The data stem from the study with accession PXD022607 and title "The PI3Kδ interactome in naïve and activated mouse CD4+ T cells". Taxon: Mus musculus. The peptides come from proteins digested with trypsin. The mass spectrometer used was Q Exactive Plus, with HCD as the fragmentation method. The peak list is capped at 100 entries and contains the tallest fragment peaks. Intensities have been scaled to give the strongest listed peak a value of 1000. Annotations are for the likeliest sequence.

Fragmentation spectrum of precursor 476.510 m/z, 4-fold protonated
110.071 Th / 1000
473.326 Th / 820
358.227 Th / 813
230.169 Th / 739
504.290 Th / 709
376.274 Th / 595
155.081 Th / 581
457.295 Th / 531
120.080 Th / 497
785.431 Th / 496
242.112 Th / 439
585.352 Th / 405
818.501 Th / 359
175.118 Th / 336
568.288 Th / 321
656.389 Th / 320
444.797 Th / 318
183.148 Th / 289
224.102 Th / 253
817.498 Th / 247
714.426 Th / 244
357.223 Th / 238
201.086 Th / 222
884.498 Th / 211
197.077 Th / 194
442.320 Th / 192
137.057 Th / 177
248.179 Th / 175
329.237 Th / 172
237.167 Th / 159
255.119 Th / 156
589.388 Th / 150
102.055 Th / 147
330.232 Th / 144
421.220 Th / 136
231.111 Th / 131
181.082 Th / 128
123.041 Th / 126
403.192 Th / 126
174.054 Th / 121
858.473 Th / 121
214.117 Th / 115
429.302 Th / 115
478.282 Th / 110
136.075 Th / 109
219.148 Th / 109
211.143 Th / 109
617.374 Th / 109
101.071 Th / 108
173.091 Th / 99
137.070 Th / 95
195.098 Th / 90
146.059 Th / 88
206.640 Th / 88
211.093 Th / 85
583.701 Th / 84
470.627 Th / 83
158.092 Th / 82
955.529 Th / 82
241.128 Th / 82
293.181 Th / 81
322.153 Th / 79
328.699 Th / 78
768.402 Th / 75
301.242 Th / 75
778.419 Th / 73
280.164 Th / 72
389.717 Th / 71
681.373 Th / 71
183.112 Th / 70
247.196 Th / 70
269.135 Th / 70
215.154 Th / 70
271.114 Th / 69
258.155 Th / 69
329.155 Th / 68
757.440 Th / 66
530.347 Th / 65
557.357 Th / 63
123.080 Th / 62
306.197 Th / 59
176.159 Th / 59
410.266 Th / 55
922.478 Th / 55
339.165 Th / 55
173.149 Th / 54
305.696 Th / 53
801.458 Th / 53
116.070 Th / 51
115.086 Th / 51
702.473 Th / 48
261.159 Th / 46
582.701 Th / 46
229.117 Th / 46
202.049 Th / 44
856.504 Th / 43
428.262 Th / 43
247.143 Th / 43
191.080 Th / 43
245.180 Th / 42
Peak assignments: {"y1 +R": 175.118, "y2 +M(ox)": 322.153, "y3 +V": 421.220, "y4 +F": 568.288, "y5 +I": 681.373, "y6 +P": 778.419, "y6(2+)": 389.717, "y8 +GS": 922.478, "b1 +(tmt)-Q": 358.227, "b2 +V": 457.295, "b3 +Q": 585.352, "b4 +A": 656.389, "b5 +E": 785.431, "b6 +V": 884.498, "y1-NH3": 158.092, "y2-CH4SO": 258.155, "y3-CH4SO": 357.223, "y4-CH4SO": 504.290, "y5-CH4SO": 617.374, "y6-CH4SO": 714.426, "y7-CH4SO": 801.458, "y8-CH4SO": 858.473, "y9-CH4SO": 955.529, "b5-NH3": 768.402, "a1": 330.232, "a2": 429.302, "a3": 557.357, "a5": 757.440, "a6": 856.504, "PGS-H2O internal": 224.102, "PGS internal": 242.112, "PGSP internal": 339.165, "imm(Q)": 101.071, "imm(E)": 102.055, "imm(F)": 120.080, "intact tag": 230.169}
Sequence: (tmt)-QVQAEVPGSPIFVM(ox)R
Posterior probability: 0.99
PTMs: a TMT 6/10/11-plex tag on the N-terminus and oxidation on M14
Molecular formula: C82[13C]4H140N21[15N]O24S
Theoretical neutral mass: 1902.0236 Da
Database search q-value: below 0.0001
Protein: Acetyl-CoA carboxylase 1 (Acaca, Q5SWU9)
Position in protein: 335-349